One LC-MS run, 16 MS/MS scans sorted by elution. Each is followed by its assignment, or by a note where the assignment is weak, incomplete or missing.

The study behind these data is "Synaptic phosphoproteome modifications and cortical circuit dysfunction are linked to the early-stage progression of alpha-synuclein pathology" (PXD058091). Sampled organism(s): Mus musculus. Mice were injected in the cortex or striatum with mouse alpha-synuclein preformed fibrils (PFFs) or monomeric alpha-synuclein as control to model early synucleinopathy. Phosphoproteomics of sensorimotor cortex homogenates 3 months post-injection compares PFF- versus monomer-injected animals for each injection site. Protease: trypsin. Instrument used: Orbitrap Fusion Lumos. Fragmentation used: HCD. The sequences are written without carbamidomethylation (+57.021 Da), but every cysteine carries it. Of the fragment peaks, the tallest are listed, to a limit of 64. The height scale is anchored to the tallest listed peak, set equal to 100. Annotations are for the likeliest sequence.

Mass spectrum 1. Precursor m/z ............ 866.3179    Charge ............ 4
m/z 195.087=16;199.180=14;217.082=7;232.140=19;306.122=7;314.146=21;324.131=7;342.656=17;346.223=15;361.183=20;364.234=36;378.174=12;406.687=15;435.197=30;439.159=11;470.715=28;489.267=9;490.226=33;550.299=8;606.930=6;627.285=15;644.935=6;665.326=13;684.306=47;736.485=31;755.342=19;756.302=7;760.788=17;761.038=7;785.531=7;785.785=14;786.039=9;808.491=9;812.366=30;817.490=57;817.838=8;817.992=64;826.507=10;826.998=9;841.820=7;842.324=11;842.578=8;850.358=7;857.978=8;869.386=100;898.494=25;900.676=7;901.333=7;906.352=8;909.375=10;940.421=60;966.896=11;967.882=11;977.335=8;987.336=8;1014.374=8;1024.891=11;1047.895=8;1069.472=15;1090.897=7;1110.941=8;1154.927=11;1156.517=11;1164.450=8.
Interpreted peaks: 232.140 y2 +GR; 361.183 y3 +E; 490.226 y4 +E; 627.285 y5 +H; 314.146 y5++; 684.306 y6 +G; 342.656 y6++; 755.342 y7 +A; 378.174 y7++; 812.366 y8 +G; 406.687 y8++; 869.386 y9 +G; 435.197 y9++; 940.421 y10 +A; 470.715 y10++; 1069.472 y11 +E; 909.375 y19++; 966.896 y20++ +D; 644.935 y20+++; 364.234 b3 +LIH; 550.299 b5 +GE; 665.326 b6 +D; 346.223 b3-H2O; 199.180 a2; 841.820 prec-H3PO4++++; 195.087 internal HG; 217.082 internal SE; 306.122 internal HGE-H2O; 324.131 internal HGE; 439.159 internal HGED
Best match: LIHGEDS[+79.9663]DS[+79.9663]EGDDDGRGSSGCSEAGGAGHEEGR (confidence 90%)
Bonds covered: 15 of 32; Organism: Mus musculus; Measured neutral mass: 3461.242 Da

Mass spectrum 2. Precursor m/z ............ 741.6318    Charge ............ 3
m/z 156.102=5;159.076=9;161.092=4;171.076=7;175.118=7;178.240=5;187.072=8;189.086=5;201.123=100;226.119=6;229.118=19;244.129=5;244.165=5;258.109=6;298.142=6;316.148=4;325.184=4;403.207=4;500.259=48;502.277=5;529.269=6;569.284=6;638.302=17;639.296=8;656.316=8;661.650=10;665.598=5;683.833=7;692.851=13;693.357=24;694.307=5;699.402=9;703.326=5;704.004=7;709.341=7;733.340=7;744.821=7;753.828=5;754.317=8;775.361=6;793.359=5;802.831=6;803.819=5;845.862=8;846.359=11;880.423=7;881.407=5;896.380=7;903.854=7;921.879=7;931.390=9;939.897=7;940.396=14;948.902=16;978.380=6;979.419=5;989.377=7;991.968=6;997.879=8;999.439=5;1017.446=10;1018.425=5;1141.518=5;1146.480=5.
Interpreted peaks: 175.118 y1 +R; 403.207 y5; 500.259 y6 +P; 978.380 y10; 802.831 y15++; 903.854 y17++ +SD; 997.879 y19++ +ST; 665.598 y19+++; 229.118 b2 +DL; 316.148 b3 +S; 979.419 b9; 569.284 y7-H3PO4; 656.316 y8-H3PO4; 793.359 y9-H3PO4; 1017.446 y11-H3PO4; 753.828 y15-H3PO4++; 948.902 y19-H3PO4++; 989.377 y19-NH3++; 298.142 b3-H2O; 201.123 a2; 161.092 internal ST-CO; 171.076 internal ST-H2O; 189.086 internal ST
Best match: DLSTSDTCVEHSHSS[+79.9663]PGGGGR (confidence 95%); DLSTSDTCVEHSHS[+79.9663]SPGGGGR (confidence 5%)
These differ only in where the modification sits.
Bonds covered: 9 of 20; Organism: Mus musculus; Measured neutral mass: 2221.874 Da

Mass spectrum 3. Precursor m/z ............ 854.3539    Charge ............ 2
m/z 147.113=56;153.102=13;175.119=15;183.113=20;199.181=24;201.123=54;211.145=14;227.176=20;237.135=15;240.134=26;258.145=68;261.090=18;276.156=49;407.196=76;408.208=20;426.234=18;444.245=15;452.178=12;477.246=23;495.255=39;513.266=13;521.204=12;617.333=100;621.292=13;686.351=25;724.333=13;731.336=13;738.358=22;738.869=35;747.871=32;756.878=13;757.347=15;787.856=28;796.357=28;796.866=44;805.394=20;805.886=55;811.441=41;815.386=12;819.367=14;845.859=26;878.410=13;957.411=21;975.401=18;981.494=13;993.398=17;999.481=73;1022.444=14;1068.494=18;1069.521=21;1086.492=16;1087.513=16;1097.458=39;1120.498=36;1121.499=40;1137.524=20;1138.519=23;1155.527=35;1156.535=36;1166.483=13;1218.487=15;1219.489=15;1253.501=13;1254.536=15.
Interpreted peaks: 147.113 y1 +K; 276.156 y2 +E; 407.196 y3 +M; 617.333 y5 +PL; 1097.458 y9; 444.245 b4; 258.145 y2-H2O; 686.351 y6-H3PO4; 999.481 y9-H3PO4; 1166.483 y10-H3PO4; 426.234 b4-H2O; 513.266 b5-H3PO4; 993.398 b9-H3PO4; 201.123 a2
Best match: EVKSS[+79.9663]PSES[+79.9663]PLMEK (confidence 95%)
Bonds covered: 6 of 13; Organism: Mus musculus; Measured neutral mass: 1706.693 Da

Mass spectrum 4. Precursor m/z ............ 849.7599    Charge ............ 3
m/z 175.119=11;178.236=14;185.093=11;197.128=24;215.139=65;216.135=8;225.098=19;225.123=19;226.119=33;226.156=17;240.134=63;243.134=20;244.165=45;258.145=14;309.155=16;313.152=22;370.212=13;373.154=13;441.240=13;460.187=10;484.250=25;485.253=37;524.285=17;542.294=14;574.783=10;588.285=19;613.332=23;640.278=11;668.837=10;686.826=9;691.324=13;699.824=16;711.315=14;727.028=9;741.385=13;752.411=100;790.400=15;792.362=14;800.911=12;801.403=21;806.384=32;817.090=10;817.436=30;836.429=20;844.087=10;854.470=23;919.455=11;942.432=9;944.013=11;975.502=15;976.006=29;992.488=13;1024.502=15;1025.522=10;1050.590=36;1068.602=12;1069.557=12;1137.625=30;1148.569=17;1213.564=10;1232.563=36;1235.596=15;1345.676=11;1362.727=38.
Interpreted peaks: 244.165 y2 +PK; 640.278 y6; 711.315 y7 +A; 1148.569 y11; 574.783 y11++; 1235.596 y12 +S; 1024.502 y19++; 243.134 b2 +EL; 226.156 y2-H2O; 370.212 y4-H3PO4; 441.240 y5-H3PO4; 542.294 y6-H3PO4; 613.332 y7-H3PO4; 741.385 y8-H3PO4; 854.470 y9-H3PO4; 1050.590 y11-H3PO4; 1137.625 y12-H3PO4; 1345.676 y13-H2O; 1362.727 y14-H3PO4; 975.502 y19-H3PO4++; 225.123 b2-H2O; 942.432 b8-NH3; 215.139 a2; 817.090 prec-H3PO4+++; 844.087 prec-NH3+++; 313.152 internal PQS; 373.154 internal PM[+15.9949]Q; 460.187 internal PM[+15.9949]QS; 976.006 y19-H3PO4++ M+1
Best match: ELEKPM[+15.9949]QSKPQSPVIQATAGS[+79.9663]PK (confidence 99%)
Bonds covered: 7 of 22; Organism: Mus musculus; Measured neutral mass: 2546.258 Da

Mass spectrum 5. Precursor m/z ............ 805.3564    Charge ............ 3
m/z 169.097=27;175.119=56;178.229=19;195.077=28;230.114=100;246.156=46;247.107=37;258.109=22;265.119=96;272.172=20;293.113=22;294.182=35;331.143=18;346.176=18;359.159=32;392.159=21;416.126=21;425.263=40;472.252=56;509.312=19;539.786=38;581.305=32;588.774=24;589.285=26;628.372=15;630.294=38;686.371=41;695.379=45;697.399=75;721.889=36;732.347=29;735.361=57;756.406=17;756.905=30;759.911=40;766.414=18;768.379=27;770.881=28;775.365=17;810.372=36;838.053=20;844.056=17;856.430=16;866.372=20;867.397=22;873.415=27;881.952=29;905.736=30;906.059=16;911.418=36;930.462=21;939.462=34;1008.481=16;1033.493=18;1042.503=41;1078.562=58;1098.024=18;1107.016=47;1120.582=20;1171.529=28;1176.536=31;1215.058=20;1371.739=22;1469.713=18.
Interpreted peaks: 175.119 y1 +R; 246.156 y2 +A; 472.252 y4 +PE; 697.399 y6 +PK; 1176.536 y10; 588.774 y10++; 230.114 b2 +TQ; 359.159 b3 +E; 766.414 y7-H3PO4; 1078.562 y10-H3PO4; 539.786 y10-H3PO4++; 630.294 y11-H3PO4++; 1469.713 y13-H3PO4; 735.361 y13-H3PO4++; 770.881 y14-H3PO4++; 867.397 y15-H2O++; 331.143 internal CGI; 392.159 internal PLT[+79.9663]
Best match: TQESCGIAPLT[+79.9663]PSQS[+79.9663]PKPEAR (confidence 95%)
Bonds covered: 7 of 20; Organism: Mus musculus; Measured neutral mass: 2413.047 Da

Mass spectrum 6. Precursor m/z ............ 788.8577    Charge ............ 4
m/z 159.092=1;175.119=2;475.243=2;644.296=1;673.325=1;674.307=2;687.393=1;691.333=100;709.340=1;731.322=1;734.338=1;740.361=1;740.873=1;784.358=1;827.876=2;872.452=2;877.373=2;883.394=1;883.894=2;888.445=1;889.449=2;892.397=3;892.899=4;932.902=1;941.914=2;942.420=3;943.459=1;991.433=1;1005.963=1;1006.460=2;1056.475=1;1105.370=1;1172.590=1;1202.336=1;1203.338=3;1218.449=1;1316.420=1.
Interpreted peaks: 175.119 y1 +R; 872.452 b9; 1172.590 b13; 942.420 b19++; 1006.460 b21++ +AG; 827.876 y16-H3PO4++; 892.397 y17-H3PO4++; 941.914 y18-H3PO4++; 1005.963 y20-H3PO4++; 1056.475 y21-H3PO4++; 784.358 prec-H2O++++; 892.899 y17-H3PO4++ M+1
Best match: KAEGATLSNATGAVESTS[+79.9663]QAGDRGSVSSYDR (confidence 20%); KAEGATLSNATGAVEST[+79.9663]SQAGDRGSVSSYDR (confidence 15%); KAEGATLSNATGAVESTSQAGDRGSVS[+79.9663]SYDR (confidence 15%); KAEGATLSNATGAVESTSQAGDRGSVSS[+79.9663]YDR (confidence 15%); something else (confidence 35%)
These differ only in where the modification sits.
Measured neutral mass: 3151.402 Da

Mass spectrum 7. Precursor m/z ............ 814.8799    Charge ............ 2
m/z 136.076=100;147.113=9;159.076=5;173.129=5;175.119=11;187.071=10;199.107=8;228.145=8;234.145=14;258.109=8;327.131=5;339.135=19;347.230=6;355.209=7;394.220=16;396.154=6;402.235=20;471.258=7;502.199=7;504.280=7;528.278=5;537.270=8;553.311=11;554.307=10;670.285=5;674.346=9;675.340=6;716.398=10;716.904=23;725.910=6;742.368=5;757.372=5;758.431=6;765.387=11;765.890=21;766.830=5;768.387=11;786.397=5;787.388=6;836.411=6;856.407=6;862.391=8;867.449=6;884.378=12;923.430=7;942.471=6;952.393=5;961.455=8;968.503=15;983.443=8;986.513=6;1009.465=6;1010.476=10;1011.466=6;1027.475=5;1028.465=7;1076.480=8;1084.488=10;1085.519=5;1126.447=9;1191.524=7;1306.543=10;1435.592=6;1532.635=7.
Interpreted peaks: 147.113 y1 +K; 234.145 y2 +S; 402.235 y4 +PA; 670.285 y6 +TS[+79.9663]; 884.378 y8 +DV; 983.443 y9 +V; 1084.488 y10 +T; 187.071 b2 +AD; 258.109 b3 +A; 471.258 y5-H3PO4; 786.397 y8-H3PO4; 986.513 y10-H3PO4; 327.131 b4-H2O; 159.076 a2; 765.890 prec-H3PO4++
Best match: ADASSLTVDVTS[+79.9663]PASK (confidence 95%)
Bonds covered: 9 of 15; Organism: Mus musculus; Measured neutral mass: 1627.745 Da

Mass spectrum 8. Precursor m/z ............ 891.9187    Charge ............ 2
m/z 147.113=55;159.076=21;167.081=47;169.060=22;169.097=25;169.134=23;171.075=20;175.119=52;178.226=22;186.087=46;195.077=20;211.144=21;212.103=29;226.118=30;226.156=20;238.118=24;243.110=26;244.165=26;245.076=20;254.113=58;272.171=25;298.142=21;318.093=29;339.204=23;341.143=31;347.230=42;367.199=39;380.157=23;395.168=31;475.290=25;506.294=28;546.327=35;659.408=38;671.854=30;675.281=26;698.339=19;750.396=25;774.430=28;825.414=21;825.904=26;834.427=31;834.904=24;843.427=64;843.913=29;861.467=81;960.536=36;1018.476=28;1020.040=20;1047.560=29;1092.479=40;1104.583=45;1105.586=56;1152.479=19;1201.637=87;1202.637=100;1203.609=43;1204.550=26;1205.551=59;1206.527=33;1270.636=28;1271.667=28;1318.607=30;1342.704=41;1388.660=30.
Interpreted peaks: 147.113 y1 +K; 347.230 y3 +TV; 475.290 y4 +Q; 546.327 y5 +A; 659.408 y6 +L; 774.430 y7 +D; 861.467 y8 +S; 960.536 y9 +V; 1047.560 y10 +S; 1104.583 y11 +G; 1201.637 y12 +P; 186.087 b2 +GQ; 243.110 b3 +G; 750.396 y16-H3PO4++; 169.060 b2-NH3; 1105.586 y11 M+1; 1202.637 y12 M+1
Best match: GQGTAS[+79.9663]PGSVSDLAQTVK (confidence 65%); GQGT[+79.9663]ASPGSVSDLAQTVK (confidence 35%)
These differ only in where the modification sits.
Organism: Mus musculus; Measured neutral mass: 1781.823 Da

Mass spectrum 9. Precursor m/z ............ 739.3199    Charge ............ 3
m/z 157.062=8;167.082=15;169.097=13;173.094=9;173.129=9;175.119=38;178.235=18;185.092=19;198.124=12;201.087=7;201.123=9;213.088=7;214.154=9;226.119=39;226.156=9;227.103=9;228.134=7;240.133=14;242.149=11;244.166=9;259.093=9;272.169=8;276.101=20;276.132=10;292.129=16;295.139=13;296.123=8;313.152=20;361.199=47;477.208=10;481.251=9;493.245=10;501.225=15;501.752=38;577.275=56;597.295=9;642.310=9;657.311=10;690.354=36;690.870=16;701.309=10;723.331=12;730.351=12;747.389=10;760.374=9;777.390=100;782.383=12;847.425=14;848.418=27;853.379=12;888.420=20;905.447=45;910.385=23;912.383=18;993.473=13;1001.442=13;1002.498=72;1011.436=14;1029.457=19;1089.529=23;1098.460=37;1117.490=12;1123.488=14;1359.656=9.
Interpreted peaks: 175.119 y1 +R; 361.199 y2 +W; 577.275 y4 +SE; 690.354 y5 +L; 777.390 y6 +S; 905.447 y7 +Q; 1002.498 y8 +P; 501.752 y8++; 1089.529 y9 +S; 1359.656 y13; 888.420 y7-NH3; 493.245 y8-NH3++; 157.062 b2-H3PO4; 167.082 internal SP-H2O; 173.129 internal SL-CO; 185.092 internal SP; 198.124 internal PQ-CO; 201.123 internal SL; 226.119 internal PQ; 295.139 internal SPQ-H2O; 313.152 internal SPQ; 642.310 internal PQSLSE
Best match: SS[+79.9663]YSSQHGGGVSPQSLSEWR (confidence 35%); SSYS[+79.9663]SQHGGGVSPQSLSEWR (confidence 25%); S[+79.9663]SYSSQHGGGVSPQSLSEWR (confidence 25%); SSYSS[+79.9663]QHGGGVSPQSLSEWR (confidence 20%)
These differ only in where the modification sits.
Organism: Mus musculus; Measured neutral mass: 2214.938 Da

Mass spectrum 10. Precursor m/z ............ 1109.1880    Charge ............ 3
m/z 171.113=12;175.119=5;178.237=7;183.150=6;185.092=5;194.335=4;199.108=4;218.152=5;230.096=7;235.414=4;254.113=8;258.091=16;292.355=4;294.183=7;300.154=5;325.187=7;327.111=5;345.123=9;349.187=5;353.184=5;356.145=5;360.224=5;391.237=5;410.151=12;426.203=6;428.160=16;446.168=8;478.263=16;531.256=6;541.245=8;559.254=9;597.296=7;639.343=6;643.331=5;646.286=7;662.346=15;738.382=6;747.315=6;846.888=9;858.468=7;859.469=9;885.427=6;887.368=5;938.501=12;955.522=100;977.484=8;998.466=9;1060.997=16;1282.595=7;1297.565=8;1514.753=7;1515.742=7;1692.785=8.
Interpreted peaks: 218.152 y2 +AK; 360.224 y4 +AA; 662.346 y7 +STN; 858.468 y9 +PV; 955.522 y10 +P; 478.263 y10++; 646.286 b6; 938.501 y10-NH3; 294.183 internal PPV; 327.111 internal SPC-H2O; 345.123 internal SPC; 353.184 internal ASPP; 446.168 internal PCST; 559.254 internal PCSTL
Best match: ISPCSTLTSSTASPPASS[+79.9663]PCSTLPPVSTNAAAK (confidence 15%); ISPCSTLTSSTAS[+79.9663]PPASSPCSTLPPVSTNAAAK (confidence 15%); ISPCSTLTSSTASPPASSPCS[+79.9663]TLPPVSTNAAAK (confidence 5%); something else (confidence 65%)
These differ only in where the modification sits.
Measured neutral mass: 3324.542 Da

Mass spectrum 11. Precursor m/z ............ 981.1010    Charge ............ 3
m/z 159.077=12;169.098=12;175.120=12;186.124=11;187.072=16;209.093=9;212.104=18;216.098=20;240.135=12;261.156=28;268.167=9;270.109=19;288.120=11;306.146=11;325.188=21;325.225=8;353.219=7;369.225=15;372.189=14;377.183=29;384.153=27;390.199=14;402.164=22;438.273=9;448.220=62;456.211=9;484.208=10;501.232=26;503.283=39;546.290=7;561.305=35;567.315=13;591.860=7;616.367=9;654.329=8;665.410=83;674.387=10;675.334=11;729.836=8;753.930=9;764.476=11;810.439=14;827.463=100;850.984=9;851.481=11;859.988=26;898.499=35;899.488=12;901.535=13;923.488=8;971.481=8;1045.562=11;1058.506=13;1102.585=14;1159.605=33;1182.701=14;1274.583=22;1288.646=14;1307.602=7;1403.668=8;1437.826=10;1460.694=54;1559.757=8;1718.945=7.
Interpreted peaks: 175.120 y1 +R; 546.290 y4 +ELE; 675.334 y5 +E; 971.481 y8-H3PO4; 1058.506 y9-H3PO4; 1274.583 y11-H3PO4; 268.167 b3-H2O
Best match: ATLEQPETDEVEQVSESNS[+79.9663]IEELER (confidence 85%); something else (confidence 15%)
Bonds covered: 3 of 24; Organism: Mus musculus; Measured neutral mass: 2940.281 Da
Another precursor seems to contribute: DATNVGDEGGFAPNILENK (2+), giving 187.072 b2; 261.156 y2; 288.120 b3; 390.199 y3; 402.164 b4; 501.232 b5; 503.283 y4; 616.367 y5; 827.463 y7; 898.499 y8; 1045.562 y9; 1102.585 y10; 1159.605 y11; 1288.646 y12; 1460.694 y14

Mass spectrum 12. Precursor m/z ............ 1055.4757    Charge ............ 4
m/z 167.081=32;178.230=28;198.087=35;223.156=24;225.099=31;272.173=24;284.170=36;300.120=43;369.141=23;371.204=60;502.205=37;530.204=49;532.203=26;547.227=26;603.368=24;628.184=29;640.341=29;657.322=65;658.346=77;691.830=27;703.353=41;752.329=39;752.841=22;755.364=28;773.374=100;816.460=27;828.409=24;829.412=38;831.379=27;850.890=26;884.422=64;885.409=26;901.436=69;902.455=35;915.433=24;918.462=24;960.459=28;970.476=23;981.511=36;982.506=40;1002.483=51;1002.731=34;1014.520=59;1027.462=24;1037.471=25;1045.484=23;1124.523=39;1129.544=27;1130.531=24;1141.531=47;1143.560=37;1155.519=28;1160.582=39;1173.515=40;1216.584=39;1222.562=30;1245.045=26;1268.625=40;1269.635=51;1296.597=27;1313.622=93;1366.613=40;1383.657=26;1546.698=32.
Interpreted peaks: 284.170 y2 +HK; 371.204 y3 +S; 658.346 y6 +SSL; 773.374 y7 +D; 901.436 y8 +Q; 1014.520 y9 +I; 1129.544 y10 +D; 1216.584 y11 +S; 1313.622 y12 +P; 657.322 y12++; 1383.657 b13; 640.341 y6-H2O; 755.364 y7-H2O; 884.422 y8-NH3; 1296.597 y12-NH3; 691.830 y13-H3PO4++; 198.087 b2-H3PO4; 547.227 b5-H3PO4; 628.184 b5-NH3; 915.433 b9-H3PO4; 1366.613 b13-NH3; 752.329 b14-NH3++; 1222.562 b23-NH3++; 225.099 internal SH; 300.120 internal PSD
Best match: QS[+79.9663]PDHPTLGASVLHITENGPTEVDYS[+79.9663]PSDIQDSSLSHK (confidence 60%); QS[+79.9663]PDHPTLGAS[+79.9663]VLHITENGPTEVDYSPSDIQDSSLSHK (confidence 10%); something else (confidence 30%)
These differ only in where the modification sits.
Measured neutral mass: 4217.874 Da

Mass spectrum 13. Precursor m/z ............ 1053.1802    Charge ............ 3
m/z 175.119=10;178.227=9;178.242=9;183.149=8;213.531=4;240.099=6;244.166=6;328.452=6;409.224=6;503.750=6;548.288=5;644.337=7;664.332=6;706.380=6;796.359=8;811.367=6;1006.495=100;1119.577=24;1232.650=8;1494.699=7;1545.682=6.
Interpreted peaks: 175.119 y1 +R; 409.224 y3 +FS; 796.359 y7; 1006.495 y9 +PL; 503.750 y9++; 1119.577 y10 +L; 1232.650 y11 +L; 706.380 b8-H3PO4; 1545.682 b16-H2O
Best match: SKAPGS[+79.9663]PVSSLSADQASSSTLLPLNSGEFSR (confidence 30%); S[+79.9663]KAPGSPVSSLSADQASSSTLLPLNSGEFSR (confidence 5%); something else (confidence 65%)
These differ only in where the modification sits.
Measured neutral mass: 3156.519 Da

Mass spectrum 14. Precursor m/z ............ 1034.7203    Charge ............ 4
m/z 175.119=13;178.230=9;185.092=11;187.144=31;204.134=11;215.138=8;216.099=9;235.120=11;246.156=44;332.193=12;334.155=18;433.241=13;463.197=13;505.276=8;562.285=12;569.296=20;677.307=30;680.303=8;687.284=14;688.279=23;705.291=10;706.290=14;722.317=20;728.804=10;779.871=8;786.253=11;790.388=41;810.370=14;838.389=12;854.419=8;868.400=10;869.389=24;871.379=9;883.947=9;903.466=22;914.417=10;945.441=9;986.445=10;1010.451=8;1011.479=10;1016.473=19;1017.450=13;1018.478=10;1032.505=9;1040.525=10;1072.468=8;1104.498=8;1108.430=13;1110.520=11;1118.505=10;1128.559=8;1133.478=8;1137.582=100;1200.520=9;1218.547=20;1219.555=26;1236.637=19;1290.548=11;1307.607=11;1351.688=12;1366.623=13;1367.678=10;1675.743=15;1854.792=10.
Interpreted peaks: 175.119 y1 +R; 246.156 y2 +A; 677.307 y6; 790.388 y7 +I; 903.466 y8 +I; 1040.525 y9 +H; 1137.582 y10 +P; 569.296 y10++; 1236.637 y11 +V; 1351.688 y12 +D; 883.947 y17++; 705.291 b7-H3PO4; 786.253 b7-NH3; 216.099 internal TGG
Best match: EPSGNHT[+79.9663]PPQLS[+79.9663]PSLSQSTYTTGGSLDVPHIIMQGDAR (confidence 20%); EPS[+79.9663]GNHTPPQLS[+79.9663]PSLSQSTYTTGGSLDVPHIIMQGDAR (confidence 10%); EPSGNHTPPQLS[+79.9663]PSLSQS[+79.9663]TYTTGGSLDVPHIIMQGDAR (confidence 10%); EPSGNHTPPQLS[+79.9663]PSLS[+79.9663]QSTYTTGGSLDVPHIIMQGDAR (confidence 10%); something else (confidence 50%)
These differ only in where the modification sits.
Measured neutral mass: 4134.852 Da

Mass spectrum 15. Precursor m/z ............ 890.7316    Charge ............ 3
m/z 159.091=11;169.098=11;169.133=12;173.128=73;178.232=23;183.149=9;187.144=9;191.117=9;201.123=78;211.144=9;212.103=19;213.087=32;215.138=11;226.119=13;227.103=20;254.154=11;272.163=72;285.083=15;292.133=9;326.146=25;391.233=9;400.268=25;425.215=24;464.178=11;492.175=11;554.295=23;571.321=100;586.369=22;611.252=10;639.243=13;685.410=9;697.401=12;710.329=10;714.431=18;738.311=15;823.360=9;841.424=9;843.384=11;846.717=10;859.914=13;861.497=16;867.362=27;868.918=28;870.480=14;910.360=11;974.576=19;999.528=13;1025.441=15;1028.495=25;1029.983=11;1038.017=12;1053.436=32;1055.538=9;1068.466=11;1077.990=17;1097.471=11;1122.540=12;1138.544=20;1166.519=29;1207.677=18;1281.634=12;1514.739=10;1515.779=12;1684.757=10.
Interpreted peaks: 400.268 y3 +KPR; 586.369 y5 +SV; 714.431 y6 +Q; 861.497 y7 +F; 974.576 y8 +L; 201.123 b2 +SL; 272.163 b3 +A; 1097.471 b10; 697.401 y6-NH3; 254.154 b3-H2O; 173.128 a2
Best match: SLAFPDLS[+79.9663]EGS[+79.9663]STEDLFQSVKPR (confidence 15%); SLAFPDLS[+79.9663]EGSS[+79.9663]TEDLFQSVKPR (confidence 15%); SLAFPDLSEGS[+79.9663]S[+79.9663]TEDLFQSVKPR (confidence 15%); SLAFPDLSEGSS[+79.9663]T[+79.9663]EDLFQSVKPR (confidence 15%); something else (confidence 40%)
These differ only in where the modification sits.
Measured neutral mass: 2669.173 Da

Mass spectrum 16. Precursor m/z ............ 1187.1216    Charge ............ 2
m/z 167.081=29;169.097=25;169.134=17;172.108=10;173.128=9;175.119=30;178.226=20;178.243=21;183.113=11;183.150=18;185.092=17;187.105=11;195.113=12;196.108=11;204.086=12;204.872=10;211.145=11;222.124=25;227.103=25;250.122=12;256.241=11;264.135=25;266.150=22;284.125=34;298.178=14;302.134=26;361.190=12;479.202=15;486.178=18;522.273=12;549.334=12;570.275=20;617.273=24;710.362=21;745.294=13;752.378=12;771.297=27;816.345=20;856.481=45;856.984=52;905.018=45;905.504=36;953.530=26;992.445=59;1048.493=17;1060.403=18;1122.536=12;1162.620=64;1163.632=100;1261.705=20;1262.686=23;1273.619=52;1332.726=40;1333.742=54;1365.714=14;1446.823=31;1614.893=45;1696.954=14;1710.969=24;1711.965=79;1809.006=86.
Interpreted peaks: 175.119 y1 +R; 710.362 y6; 1162.620 y10; 1261.705 y11 +V; 1332.726 y12 +A; 1710.969 y16; 183.113 b2-H2O; 1696.954 b17-H3PO4; 173.128 a2
Best match: LSTS[+79.9663]PPPPAIAVPLLEMGFSLR (confidence 55%); LS[+79.9663]TSPPPPAIAVPLLEMGFSLR (confidence 25%); LST[+79.9663]SPPPPAIAVPLLEMGFSLR (confidence 10%)
These differ only in where the modification sits.
Organism: Mus musculus; Measured neutral mass: 2372.229 Da